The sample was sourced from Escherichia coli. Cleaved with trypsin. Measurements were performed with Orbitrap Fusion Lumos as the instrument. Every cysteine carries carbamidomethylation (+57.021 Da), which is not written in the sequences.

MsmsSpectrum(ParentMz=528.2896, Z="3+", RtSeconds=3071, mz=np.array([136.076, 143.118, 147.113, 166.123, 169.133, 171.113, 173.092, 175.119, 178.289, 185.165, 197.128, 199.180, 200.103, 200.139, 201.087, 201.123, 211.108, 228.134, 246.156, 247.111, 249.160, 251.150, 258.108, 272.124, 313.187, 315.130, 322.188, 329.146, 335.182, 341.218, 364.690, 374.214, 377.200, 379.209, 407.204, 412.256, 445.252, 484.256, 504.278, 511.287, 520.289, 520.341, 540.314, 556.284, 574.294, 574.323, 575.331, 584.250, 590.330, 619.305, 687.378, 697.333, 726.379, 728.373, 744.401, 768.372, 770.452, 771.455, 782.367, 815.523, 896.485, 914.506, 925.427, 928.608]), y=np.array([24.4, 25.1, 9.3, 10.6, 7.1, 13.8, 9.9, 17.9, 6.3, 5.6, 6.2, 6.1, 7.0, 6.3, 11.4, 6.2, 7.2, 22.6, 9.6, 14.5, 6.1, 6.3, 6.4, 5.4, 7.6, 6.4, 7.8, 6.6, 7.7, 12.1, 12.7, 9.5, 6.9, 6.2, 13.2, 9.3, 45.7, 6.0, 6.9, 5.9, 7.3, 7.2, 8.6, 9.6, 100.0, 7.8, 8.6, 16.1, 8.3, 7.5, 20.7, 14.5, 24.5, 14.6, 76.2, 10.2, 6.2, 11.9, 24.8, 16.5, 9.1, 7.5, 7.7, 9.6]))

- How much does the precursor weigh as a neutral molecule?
  That works out to 1581.847 Da: (m/z − 1.00728) × 3.

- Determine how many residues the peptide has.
  15 amino acid residues.

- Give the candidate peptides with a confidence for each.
  VQLAQEGLGIEAQAR (confidence 99%)

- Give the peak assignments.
  175.119 = y1, 246.156 = y2, 374.214 = y3, 445.252 = y4, 574.294 = y5, 687.378 = y6, 744.401 = y7, 914.506 = y9, 228.134 = b2, 341.218 = b3, 412.256 = b4, 540.314 = b5, 726.379 = b7, 896.485 = b9, 556.284 = y5-H2O, 211.108 = b2-NH3, 200.139 = a2, 143.118 = GL-CO internal, 171.113 = GL internal, 173.092 = EA-CO internal, 200.103 = AQ internal, 201.087 = EA internal, 258.108 = QE internal, 313.187 = QLA internal, 315.130 = QEG internal, 329.146 = AQE internal

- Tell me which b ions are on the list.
  b2, b3, b4, b5, b7 and b9.

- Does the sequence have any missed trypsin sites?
  It has none.